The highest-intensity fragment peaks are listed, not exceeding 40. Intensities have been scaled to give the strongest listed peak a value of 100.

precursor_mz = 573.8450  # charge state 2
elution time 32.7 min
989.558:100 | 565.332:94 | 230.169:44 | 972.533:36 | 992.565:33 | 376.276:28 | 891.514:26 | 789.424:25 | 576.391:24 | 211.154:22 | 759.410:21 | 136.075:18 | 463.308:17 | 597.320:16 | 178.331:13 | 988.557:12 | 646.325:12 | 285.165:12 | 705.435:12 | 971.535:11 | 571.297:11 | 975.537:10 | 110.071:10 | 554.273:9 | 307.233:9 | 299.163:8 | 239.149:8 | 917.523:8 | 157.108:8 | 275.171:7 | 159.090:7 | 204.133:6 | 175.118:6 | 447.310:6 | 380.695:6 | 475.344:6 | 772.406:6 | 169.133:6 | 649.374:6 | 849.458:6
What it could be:
1. RVWELSK(+229.16) - high
Modifications: a TMT 6/10/11-plex tag on K7
Formula: C50[13C]4H88N13[15N]O13
Monoisotopic mass: 1145.6760 Da
Precursor mass error: -0.5 ppm
Intensity explained: 38%
Cleavages seen: 5 of 6
Measured neutral mass: 1145.675 Da
Stretches of unproven order: R1-V2
Assignments:
159.09 Imm-W
230.17 cleaved tag
239.15 b2-NH3
376.28 y1
463.31 y2
554.27 b4-NH3
565.33 precursor-NH3^2
571.30 b4
576.39 y3
705.44 y4
891.51 y5

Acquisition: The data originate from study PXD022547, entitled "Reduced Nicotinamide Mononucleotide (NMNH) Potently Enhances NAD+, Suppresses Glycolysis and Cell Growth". The biological source of the sample is Homo sapiens. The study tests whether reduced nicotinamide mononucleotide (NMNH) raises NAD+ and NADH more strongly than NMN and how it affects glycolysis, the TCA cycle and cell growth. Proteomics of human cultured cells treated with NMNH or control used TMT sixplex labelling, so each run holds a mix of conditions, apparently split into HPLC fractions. Recorded for this sample: material: cultured cells. Digestion enzyme: trypsin. Instrument: Orbitrap Fusion Lumos; fragmentation: HCD.